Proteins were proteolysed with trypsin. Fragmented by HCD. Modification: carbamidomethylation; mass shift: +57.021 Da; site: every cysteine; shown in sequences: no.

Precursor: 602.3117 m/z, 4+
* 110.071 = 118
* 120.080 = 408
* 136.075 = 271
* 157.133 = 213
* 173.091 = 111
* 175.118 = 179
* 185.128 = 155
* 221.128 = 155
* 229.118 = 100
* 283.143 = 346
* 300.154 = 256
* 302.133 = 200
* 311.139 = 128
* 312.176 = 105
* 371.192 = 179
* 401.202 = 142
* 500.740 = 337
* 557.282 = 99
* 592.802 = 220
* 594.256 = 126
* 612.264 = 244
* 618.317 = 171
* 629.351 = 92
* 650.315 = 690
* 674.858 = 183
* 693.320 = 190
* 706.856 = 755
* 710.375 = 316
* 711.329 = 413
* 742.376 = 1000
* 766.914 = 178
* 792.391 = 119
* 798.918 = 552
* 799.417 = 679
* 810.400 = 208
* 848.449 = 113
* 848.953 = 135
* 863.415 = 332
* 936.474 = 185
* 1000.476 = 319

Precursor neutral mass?
2405.218 Da, found by subtracting 1.00728 from the m/z and multiplying the difference by 4.

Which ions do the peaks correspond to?
ion	m/z
y1	175.118
y2	312.176
y5	629.351
y7	863.415
y8	1000.476
y8(2+)	500.740
y9(2+)	557.282
y10(2+)	592.802
y11(2+)	650.315
y12(2+)	706.856
y13(2+)	742.376
y14(2+)	798.918
y15(2+)	848.449
b2	311.139
b5	612.264
b6	711.329
b7	810.400
y7-CH4SO	799.417
y8-CH4SO	936.474
y11-CH4SO(2+)	618.317
y12-CH4SO(2+)	674.858
y13-CH4SO(2+)	710.375
y14-CH4SO(2+)	766.914
b5-H2O	594.256
b6-H2O	693.320
b7-H2O	792.391
a2	283.143
int LA-CO	157.133
int TA	173.091
int LA	185.128
int EV	229.118
int AEV	300.154
int TAE	302.133
int ALDA	371.192
int TAEV	401.202
imm H	110.071
imm F	120.080
imm Y	136.075
y15(2+)+i	848.953

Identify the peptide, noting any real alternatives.
FYTAEVVLALDAIHSM(ox)GFIHR (confident, 99%)